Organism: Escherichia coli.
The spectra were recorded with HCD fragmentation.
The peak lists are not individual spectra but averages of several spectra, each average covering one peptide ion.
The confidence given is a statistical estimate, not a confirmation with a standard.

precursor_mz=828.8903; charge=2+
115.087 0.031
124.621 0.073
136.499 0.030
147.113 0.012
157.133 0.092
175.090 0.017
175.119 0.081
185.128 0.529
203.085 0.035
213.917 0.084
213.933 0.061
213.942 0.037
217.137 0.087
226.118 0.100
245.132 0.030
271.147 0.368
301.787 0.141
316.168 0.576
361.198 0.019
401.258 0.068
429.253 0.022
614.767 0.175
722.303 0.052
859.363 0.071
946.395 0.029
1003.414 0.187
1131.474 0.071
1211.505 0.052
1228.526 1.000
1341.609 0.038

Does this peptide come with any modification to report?
Yes. Modification entry: carbamidomethylation on C10.

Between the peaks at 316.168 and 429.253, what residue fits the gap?
A gap of 113.085 fits leucine or isoleucine (L/I), residue mass 113.084.

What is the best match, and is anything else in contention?
IAMLPQGSHC[Carbamidomethyl]NSWR
Est. probability: 0.99

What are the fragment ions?
y1 (175.119), y2 (361.198), y5 (722.303), y6 (859.363), y7 (946.395), y8 (1003.414), y9 (1131.474), y10 (1228.526), y10^2+ (614.767), y11 (1341.609), b2 (185.128), b3 (316.168), b4 (429.253), y10-NH3 (1211.505), a2 (157.133), a4 (401.258), internal-AM-CO (175.090), internal-AM (203.085), internal-ML-CO (217.137), internal-PQ (226.118), internal-ML (245.132)